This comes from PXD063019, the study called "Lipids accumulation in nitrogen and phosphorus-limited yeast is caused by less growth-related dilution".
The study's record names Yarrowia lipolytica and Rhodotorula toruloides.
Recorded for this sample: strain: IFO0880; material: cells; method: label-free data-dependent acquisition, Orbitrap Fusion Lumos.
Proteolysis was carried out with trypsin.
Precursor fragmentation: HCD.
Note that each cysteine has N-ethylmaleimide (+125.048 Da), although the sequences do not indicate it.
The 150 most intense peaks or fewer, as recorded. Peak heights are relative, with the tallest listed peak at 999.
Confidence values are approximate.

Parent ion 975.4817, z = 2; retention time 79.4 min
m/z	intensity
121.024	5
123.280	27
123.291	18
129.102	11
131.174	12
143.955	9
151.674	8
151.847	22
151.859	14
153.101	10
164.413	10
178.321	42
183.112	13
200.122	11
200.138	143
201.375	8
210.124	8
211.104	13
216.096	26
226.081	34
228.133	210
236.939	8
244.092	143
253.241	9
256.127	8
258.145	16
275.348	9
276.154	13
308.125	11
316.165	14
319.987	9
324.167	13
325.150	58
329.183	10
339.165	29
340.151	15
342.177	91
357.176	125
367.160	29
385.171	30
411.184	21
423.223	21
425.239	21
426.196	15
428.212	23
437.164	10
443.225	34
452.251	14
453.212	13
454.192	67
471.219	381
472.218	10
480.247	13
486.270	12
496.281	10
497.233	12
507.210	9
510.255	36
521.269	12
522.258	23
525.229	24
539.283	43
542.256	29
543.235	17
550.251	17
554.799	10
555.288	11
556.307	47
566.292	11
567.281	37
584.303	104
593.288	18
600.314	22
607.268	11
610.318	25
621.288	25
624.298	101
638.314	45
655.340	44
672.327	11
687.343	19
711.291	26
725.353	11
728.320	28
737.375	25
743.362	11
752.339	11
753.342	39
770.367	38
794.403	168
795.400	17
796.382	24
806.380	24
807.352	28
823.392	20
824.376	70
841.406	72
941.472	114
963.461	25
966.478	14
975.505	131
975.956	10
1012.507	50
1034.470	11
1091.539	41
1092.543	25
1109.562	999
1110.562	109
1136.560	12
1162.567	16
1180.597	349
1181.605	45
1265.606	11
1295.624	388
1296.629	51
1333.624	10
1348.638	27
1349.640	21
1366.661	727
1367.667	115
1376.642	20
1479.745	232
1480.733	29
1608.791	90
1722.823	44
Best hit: NLNEIADAPAFGLNSFEK
Estimated probability: 99%
Modifications: none; Molecular formula: C87H132N22O29; Share of listed intensity explained: 82%; Bond coverage: 15 of 17; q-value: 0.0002; Cleavage: one end was not made by the enzyme
Peak identities: 129.102 is y1-H2O, 200.138 is a2, 210.124 is b2-H2O, 211.104 is b2-NH3, 216.096 is internal NE-CO, 226.081 is internal NE-H2O, 228.133 is b2, 244.092 is internal NE, 258.145 is y2-H2O, 276.154 is y2, 316.165 is internal PAF, 324.167 is b3-H2O, 325.150 is b3-NH3, 339.165 is internal LNE-H2O, 342.177 is b3, 357.176 is internal LNE, 423.223 is y3, 428.212 is internal NEIA, 443.225 is a4, 453.212 is b4-H2O, 454.192 is b4-NH3, 471.219 is b4, 472.218 is b4 13C, 486.270 is internal PAFGL, 510.255 is y4, 555.288 is y10 2+, 556.307 is a5, 566.292 is b5-H2O, 567.281 is b5-NH3, 584.303 is b5, 600.314 is internal PAFGLN, 607.268 is y5-NH3, 624.298 is y5, 638.314 is b6-NH3, 655.340 is b6, 737.375 is y6, 753.342 is b7-NH3, 770.367 is b7, 794.403 is y7, 795.400 is y7 13C, 796.382 is y15-NH3 2+, 823.392 is b8-H2O, 824.376 is b8-NH3, 841.406 is b8, 941.472 is y8, 966.478 is precursor-H2O 2+, 1012.507 is y9, 1109.562 is y10, 1110.562 is y10 13C, 1180.597 is y11, 1181.605 is y11 13C, 1295.624 is y12, 1296.629 is y12 13C, 1366.661 is y13, 1367.667 is y13 13C, 1479.745 is y14, 1608.791 is y15, 1722.823 is y16